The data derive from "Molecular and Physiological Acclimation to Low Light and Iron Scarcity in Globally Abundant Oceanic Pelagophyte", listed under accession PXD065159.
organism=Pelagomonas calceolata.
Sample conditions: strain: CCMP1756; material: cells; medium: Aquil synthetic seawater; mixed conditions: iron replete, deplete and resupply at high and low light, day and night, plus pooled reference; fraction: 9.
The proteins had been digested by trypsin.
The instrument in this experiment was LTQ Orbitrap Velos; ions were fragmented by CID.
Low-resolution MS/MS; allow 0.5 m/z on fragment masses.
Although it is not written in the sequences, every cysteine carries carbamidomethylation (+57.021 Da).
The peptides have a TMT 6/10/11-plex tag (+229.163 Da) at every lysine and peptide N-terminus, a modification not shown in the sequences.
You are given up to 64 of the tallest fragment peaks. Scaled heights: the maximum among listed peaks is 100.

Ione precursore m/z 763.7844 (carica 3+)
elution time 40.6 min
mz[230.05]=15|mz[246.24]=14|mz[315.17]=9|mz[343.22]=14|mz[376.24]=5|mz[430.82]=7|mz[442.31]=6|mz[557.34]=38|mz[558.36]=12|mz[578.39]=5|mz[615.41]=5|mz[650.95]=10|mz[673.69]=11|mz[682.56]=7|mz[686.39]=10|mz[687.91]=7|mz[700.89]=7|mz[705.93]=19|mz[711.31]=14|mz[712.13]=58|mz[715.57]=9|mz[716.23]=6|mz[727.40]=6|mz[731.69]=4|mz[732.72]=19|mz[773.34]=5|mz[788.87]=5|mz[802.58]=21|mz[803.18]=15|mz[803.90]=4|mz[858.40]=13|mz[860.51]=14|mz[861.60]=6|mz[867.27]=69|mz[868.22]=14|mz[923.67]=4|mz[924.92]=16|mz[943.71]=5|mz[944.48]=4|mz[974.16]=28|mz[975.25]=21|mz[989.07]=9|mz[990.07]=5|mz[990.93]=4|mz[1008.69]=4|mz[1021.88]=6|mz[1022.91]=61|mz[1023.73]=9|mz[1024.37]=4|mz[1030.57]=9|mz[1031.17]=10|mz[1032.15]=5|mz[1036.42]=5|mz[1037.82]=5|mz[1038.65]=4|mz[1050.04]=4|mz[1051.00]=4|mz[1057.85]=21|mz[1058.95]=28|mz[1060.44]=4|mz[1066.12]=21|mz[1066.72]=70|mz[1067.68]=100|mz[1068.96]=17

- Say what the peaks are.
  - 867.27: y12²⁺
- 1022.91: b13²⁺
- 557.34: b3
- 974.16: y14²⁺
- 802.58: y11²⁺
- 705.93: b14³⁺
- 924.92: y13²⁺
- 860.51: y6
- 343.22: b1
- 246.24: y2
- 558.36: b3 isotope
- 686.39: b4
- 650.95: b8²⁺
- 315.17: a1
- 715.57: b9²⁺
- 430.82: y6²⁺
- 861.60: y6 isotope
- 442.31: b2
- 773.34: b5

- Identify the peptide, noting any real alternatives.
  IVDESGLKEGKAEAR
Assignment confidence: confident

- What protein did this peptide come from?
  KOW domain-containing protein (PCAL00307_LOCUS1065, A0A6U1L5V7), residues 93 to 107.

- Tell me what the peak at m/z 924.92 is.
  m/z 924.92, ion y13²⁺, the last 13 residues (DESGLKEGKAEAR), charge 2+.

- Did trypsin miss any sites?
  2, namely after K8 and K11.

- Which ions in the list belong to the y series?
  y2, y6, y11, y12, y13 and y14.